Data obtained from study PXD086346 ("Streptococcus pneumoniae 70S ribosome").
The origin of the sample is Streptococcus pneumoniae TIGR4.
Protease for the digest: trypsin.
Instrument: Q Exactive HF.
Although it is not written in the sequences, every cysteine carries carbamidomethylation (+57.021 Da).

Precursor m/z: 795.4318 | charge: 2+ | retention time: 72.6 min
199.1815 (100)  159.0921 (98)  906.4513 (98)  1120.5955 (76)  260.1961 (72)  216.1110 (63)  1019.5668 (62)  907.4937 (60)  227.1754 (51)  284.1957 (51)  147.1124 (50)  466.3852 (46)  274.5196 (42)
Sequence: LLGWTIGNTTTGDIK [90%]
PTMs: none; Chemical formula: C71H116N18O23; Matched intensity: 60%; Bond coverage: 5 of 14; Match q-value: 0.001; Protein: PTS system, IIC component (SP_0647, A0A0H2UP20); Location: 442-456; Organism: Streptococcus pneumoniae; Precursor neutral mass: 1588.849 Da; Residues the ladder does not order: W4-I6, G7-D13
Annotated peaks: y1 = 147.1124 | immonium W = 159.0921 | a2 = 199.1815 | b2 = 227.1754 | y2 = 260.1961 | b3 = 284.1957 | y9 = 906.4513